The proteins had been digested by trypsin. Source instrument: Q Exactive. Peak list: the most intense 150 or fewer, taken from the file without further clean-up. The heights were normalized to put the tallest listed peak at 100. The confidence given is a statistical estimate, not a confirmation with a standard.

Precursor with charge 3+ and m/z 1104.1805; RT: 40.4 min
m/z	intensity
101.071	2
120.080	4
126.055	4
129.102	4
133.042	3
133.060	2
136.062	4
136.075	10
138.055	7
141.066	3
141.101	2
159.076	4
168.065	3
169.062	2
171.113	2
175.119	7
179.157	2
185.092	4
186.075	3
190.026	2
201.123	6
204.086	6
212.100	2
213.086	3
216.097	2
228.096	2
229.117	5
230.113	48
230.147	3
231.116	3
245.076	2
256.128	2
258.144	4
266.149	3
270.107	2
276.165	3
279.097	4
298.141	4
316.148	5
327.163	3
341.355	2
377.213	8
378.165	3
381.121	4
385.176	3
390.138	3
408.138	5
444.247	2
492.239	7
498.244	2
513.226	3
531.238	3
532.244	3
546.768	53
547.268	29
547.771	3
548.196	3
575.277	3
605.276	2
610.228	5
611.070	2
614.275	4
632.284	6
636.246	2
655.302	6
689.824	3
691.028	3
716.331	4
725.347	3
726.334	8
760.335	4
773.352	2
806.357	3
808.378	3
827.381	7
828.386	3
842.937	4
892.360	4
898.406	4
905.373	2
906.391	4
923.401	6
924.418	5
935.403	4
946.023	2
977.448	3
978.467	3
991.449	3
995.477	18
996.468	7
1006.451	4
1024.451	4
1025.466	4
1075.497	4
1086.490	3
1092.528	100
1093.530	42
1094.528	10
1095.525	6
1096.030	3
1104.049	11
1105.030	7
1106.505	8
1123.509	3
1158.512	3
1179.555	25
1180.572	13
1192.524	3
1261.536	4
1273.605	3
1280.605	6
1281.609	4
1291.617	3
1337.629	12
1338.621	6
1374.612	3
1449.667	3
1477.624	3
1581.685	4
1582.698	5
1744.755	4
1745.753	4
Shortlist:
1. DLSSQTQYTVSVSAVYDEGTSPPATAYDTTR: very high
Modifications: none
Elemental formula: C141H216N36O56
Theoretical neutral mass: 3309.5161 Da
Intensity explained: 72%
Bond coverage: 22 of 30
Precursor neutral mass: 3309.520 Da
Order taken from the database: D1-L2, S4-Q5, S11-V15, D17-E18, P23-A24
Marked peaks:
y1 +R: 175.119
y2 +T: 276.165
y3 +T: 377.213
y4 +D: 492.239
y5 +Y: 655.302
y6 +A: 726.334
y7 +T: 827.381
y9 +PA: 995.477
y9++: 498.244
y10 +P: 1092.528
y10++: 546.768
y11 +S: 1179.555
y12 +T: 1280.605
y13 +G: 1337.629
y15 +DE: 1581.685
y16 +Y: 1744.755
b2 +DL: 229.117
b3 +S: 316.148
b5 +SQ: 531.238
b6 +T: 632.284
b7 +Q: 760.335
b8 +Y: 923.401
b9 +T: 1024.451
b10 +V: 1123.509
y10-NH3: 1075.497
b3-H2O: 298.141
b5-H2O: 513.226
b6-H2O: 614.275
b9-H2O: 1006.451
b10-NH3: 1106.505
b12-H2O: 1291.617
b14-H2O: 1449.667
a2: 201.123
a10: 1095.525
internal-SA-H2O: 141.066
internal-SA: 159.076
internal-AV: 171.113
internal-SP: 185.092
internal-QT-H2O: 212.100
internal-SQ: 216.097
internal-QT: 230.113
internal-DE: 245.076
internal-VSA: 258.144
internal-PPA: 266.149
internal-YD: 279.097
internal-VYD: 378.165
internal-YDE: 408.138
Imm-Q: 101.071
Imm-Y: 136.075
internal-QT M+1: 231.116
y10++ M+1: 547.268
y10++ M+2: 547.771
y7 M+1: 828.386
y10 M+1: 1093.530
y10 M+2: 1094.528
y12 M+1: 1281.609
y13 M+1: 1338.621
y15 M+1: 1582.698
y16 M+1: 1745.753